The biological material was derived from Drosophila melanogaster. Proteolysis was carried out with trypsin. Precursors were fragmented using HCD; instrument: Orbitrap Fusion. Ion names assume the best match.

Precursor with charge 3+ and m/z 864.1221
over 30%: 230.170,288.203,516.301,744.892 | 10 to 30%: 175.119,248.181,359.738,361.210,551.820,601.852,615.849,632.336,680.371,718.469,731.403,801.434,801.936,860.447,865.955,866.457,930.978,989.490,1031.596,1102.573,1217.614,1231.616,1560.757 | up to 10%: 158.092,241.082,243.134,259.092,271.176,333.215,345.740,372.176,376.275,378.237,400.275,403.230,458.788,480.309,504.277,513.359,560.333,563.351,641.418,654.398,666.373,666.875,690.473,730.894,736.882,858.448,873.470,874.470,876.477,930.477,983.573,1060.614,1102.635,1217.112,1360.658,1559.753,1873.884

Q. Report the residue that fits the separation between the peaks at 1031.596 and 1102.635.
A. They sit 71.039 apart, and that matches alanine (A) (residue mass 71.037).

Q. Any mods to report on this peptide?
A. Yes, the peptide has a TMT 6/10/11-plex tag on the N-terminus and a TMT 6/10/11-plex tag on K2.

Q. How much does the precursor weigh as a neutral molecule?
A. (m/z − 1.00728) × 3 = 2589.344 Da.

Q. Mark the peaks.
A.
- y1+, 175.119
- y2+, 288.203
- y3+, 403.230
- y4+, 504.277
- y5+, 632.336
- y6+, 731.403
- y7+, 860.447
- y8+, 989.490
- y9+, 1102.573
- y10+, 1231.616
- y11+, 1360.658
- y13+, 1559.753
- b1+, 361.210
- b2+, 718.469
- b2++, 359.738
- b4++, 458.788
- b5+, 1031.596
- b5++, 516.301
- b6+, 1102.635
- b6++, 551.820
- b7++, 615.849
- b8++, 680.371
- b9++, 744.892
- b10++, 801.434
- b11++, 865.955
- b12++, 930.477
- y1-NH3+, 158.092
- y2-NH3+, 271.176
- a1+, 333.215
- a2+, 690.473
- precursor-NH3+++, 858.448
- int. EE-H2O, 241.082
- int. EL, 243.134
- int. EE, 259.092
- int. EEL, 372.176
- cleaved tag, 230.170
- b10++ iso1, 801.936
- b11++ iso1, 866.457
- b12++ iso1, 930.978
- y13+ iso1, 1560.757

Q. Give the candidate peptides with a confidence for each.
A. [+229.1629]-MK[+229.1629]PTDAQEELEEVQTDLR
Confidence: 99%
Other contenders: none in contention

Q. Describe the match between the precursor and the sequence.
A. The calculated m/z equals 864.1193; accordingly, the error equals +3.2 ppm.

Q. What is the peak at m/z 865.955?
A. The ion b11++ accounts for m/z 865.955: the first 11 residues (MKPTDAQEELE), charge 2+.